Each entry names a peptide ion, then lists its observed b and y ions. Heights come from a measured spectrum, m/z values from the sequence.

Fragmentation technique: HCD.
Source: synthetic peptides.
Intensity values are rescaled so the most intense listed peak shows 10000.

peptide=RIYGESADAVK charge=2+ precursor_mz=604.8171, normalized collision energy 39
147.113 [3501] (y1)
246.181 [900] (y2)
270.192 [200] (b2)
317.218 [600] (y3)
353.680 [200] (b6^2)
433.256 [300] (b3)
490.277 [700] (b4)
619.320 [2100] (b5)
706.352 [1100] (b6)
777.389 [700] (b7)
892.416 [10000] (b8)
939.442 [100] (y9)
963.453 [3301] (b9)
1062.521 [500] (b10)

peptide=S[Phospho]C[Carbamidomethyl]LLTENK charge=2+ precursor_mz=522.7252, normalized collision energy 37
147.113 [8901] (y1)
246.127 [1100] (y4^2)
261.156 [8501] (y2)
328.036 [1700] (b2)
390.198 [1500] (y3)
491.246 [9702] (y4)
604.330 [10000] (y5)
717.414 [4399] (y6)

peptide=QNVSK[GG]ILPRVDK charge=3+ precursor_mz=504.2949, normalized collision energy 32
147.113 [900] (y1)
243.109 [600] (b2)
262.140 [200] (y2)
307.685 [1300] (y5^2)
342.177 [200] (b3)
361.208 [400] (y3)
364.227 [1000] (y6^2)
420.769 [600] (y7^2)
517.309 [200] (y4)
541.838 [1000] (y8^2)
585.354 [2800] (y9^2)
614.362 [10000] (y5)
625.372 [200] (b10^2)
634.888 [1100] (y10^2)
682.886 [400] (b11^2)
691.909 [400] (y11^2)
727.446 [3601] (y6)
840.530 [2800] (y7)
1082.668 [100] (y8)
1169.700 [200] (y9)

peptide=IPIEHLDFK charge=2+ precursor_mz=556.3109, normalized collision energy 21
147.113 [300] (y1)
211.144 [800] (b2)
294.181 [4099] (y2)
324.228 [200] (b3)
409.208 [200] (y3)
451.243 [500] (y7^2)
453.271 [200] (b4)
499.769 [10000] (y8^2)
522.292 [100] (y4)
590.330 [200] (b5)
659.351 [400] (y5)
703.414 [200] (b6)
788.394 [600] (y6)
818.441 [3601] (b7)
901.478 [1200] (y7)
965.509 [300] (b8)
998.531 [900] (y8)

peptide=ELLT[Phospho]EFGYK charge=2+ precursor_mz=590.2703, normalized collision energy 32
147.113 [6499] (y1)
243.134 [3701] (b2)
310.176 [2200] (y2)
367.198 [6899] (y3)
514.266 [10000] (y4)
643.309 [3999] (y5)
824.323 [2100] (y6)
937.407 [2500] (y7)

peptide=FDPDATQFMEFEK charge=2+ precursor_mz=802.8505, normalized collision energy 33
147.113 [2400] (y1)
263.103 [2900] (b2)
276.155 [1600] (y2)
360.155 [200] (b3)
423.224 [3799] (y3)
475.182 [200] (b4)
530.244 [100] (y8^2)
546.219 [1000] (b5)
552.266 [3000] (y4)
647.267 [400] (b6)
671.803 [10000] (y11^2)
683.307 [3701] (y5)
729.316 [200] (y12^2)
775.326 [400] (b7)
830.375 [5898] (y6)
922.394 [200] (b8)
958.434 [3201] (y7)
1059.482 [5200] (y8)
1130.519 [4800] (y9)
1245.546 [4600] (y10)
1342.598 [3201] (y11)
1457.625 [100] (y12)

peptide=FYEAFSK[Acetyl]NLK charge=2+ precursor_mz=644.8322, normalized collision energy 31
147.113 [500] (y1)
260.197 [300] (y2)
311.139 [4900] (b2)
374.240 [1700] (y3)
389.727 [400] (y6^2)
440.182 [1600] (b3)
511.219 [600] (b4)
544.345 [1300] (y4)
631.377 [4500] (y5)
778.446 [5298] (y6)
849.483 [7100] (y7)
978.525 [10000] (y8)
1141.589 [1500] (y9)

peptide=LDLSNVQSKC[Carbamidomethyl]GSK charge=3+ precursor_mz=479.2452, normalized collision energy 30
147.113 [1200] (y1)
229.118 [4500] (b2)
234.145 [400] (y2)
290.150 [200] (y5^2)
291.166 [800] (y3)
397.695 [300] (y7^2)
447.229 [1200] (y8^2)
451.197 [1600] (y4)
504.251 [2600] (y9^2)
547.767 [8901] (y10^2)
579.292 [900] (y5)
604.309 [8999] (y11^2)
661.822 [10000] (y12^2)
666.324 [3501] (y6)
794.383 [4500] (y7)
893.451 [1700] (y8)
1007.494 [1100] (y9)
1094.526 [1200] (y10)

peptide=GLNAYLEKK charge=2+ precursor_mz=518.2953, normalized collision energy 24
147.113 [1500] (y1)
171.113 [3601] (b2)
275.208 [4199] (y2)
285.156 [3301] (b3)
356.193 [2200] (b4)
404.250 [1100] (y3)
433.243 [10000] (y7^2)
489.785 [1300] (y8^2)
517.334 [2600] (y4)
632.340 [600] (b6)
680.398 [5801] (y5)
751.435 [5298] (y6)
761.383 [1400] (b7)
865.478 [8999] (y7)
889.478 [200] (b8)

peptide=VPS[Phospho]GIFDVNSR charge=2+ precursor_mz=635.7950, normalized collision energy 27
175.119 [400] (y1)
197.128 [700] (b2)
262.151 [200] (y2)
364.127 [500] (b3)
369.182 [200] (y6^2)
376.194 [900] (y3)
475.262 [1200] (y4)
534.232 [700] (b5)
586.261 [10000] (y10^2)
590.289 [1200] (y5)
681.301 [300] (b6)
737.358 [3401] (y6)
796.328 [300] (b7)
850.442 [400] (y7)
907.463 [800] (y8)
1074.462 [1000] (y9)
1171.514 [200] (y10)

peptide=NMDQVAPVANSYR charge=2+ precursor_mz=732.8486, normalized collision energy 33
175.119 [800] (y1)
246.091 [2800] (b2)
338.182 [300] (y2)
361.118 [1400] (b3)
403.711 [300] (y7^2)
425.214 [300] (y3)
489.176 [1400] (b4)
539.257 [400] (y4)
588.245 [800] (b5)
610.294 [1100] (y5)
659.282 [300] (b6)
709.363 [300] (y6)
806.416 [10000] (y7)
877.453 [8799] (y8)
976.521 [3101] (y9)
1104.580 [1400] (y10)
1219.607 [1899] (y11)

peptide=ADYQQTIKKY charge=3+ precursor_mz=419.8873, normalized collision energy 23
182.081 [200] (y1)
187.071 [1600] (b2)
310.176 [300] (y2)
390.734 [400] (y6^2)
438.271 [200] (y3)
454.764 [1200] (y7^2)
536.295 [10000] (y8^2)
551.355 [100] (y4)
593.809 [6299] (y9^2)
652.403 [200] (y5)
780.461 [400] (y6)

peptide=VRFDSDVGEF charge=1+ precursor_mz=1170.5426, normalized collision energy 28
256.177 [600] (b2)
403.245 [400] (b3)
518.272 [6001] (b4)
605.304 [500] (b5)
720.331 [10000] (b6)
819.400 [900] (b7)
876.421 [400] (b8)
1005.464 [2900] (b9)